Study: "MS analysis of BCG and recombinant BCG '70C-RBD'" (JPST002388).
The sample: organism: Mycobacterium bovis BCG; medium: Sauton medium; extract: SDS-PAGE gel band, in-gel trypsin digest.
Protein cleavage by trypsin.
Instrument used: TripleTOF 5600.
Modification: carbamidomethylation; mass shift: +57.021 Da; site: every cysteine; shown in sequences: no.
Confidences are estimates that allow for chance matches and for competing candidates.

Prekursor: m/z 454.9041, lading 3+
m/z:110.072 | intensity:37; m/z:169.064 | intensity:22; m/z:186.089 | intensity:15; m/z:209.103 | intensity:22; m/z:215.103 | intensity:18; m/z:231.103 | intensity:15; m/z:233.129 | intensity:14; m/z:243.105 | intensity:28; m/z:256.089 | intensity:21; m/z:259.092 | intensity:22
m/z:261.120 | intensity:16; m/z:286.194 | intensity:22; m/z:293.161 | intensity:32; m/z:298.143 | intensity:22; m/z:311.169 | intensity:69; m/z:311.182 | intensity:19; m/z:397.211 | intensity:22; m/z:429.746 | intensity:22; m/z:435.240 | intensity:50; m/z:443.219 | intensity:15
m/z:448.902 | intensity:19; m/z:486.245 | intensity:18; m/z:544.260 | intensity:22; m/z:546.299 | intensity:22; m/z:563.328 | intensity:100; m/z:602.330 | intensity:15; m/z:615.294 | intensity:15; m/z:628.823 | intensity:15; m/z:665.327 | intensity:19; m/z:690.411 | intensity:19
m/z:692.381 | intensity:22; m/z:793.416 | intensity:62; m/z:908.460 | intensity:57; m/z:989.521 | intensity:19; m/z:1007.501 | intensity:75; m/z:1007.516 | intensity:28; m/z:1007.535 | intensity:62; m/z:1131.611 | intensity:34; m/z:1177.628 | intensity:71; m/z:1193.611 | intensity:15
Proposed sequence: ANGIVDTEPYRK (prob. 0.99)
Molecular formula: C59H95N17O20
Monoisotopic mass: 1361.6939 Da
Precursor error: -2.5 ppm
Intensity explained: 42%
Bonds covered: 7 of 11
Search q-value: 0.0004
Observed mass: 1361.690 Da
Order not shown by the fragments: A1-N2, P9-K12
Fragment assignments: b2-NH3+ = 169.064, b2+ = 186.089, int VD = 215.103, b3+ = 243.105, y6++ = 397.211, parent-H2O+++ = 448.902, y4-NH3+ = 546.299, y4+ = 563.328, y5+ = 692.381, y6+ = 793.416, y7+ = 908.460, y8-H2O+ = 989.521, y8+ = 1007.516, y10+ = 1177.628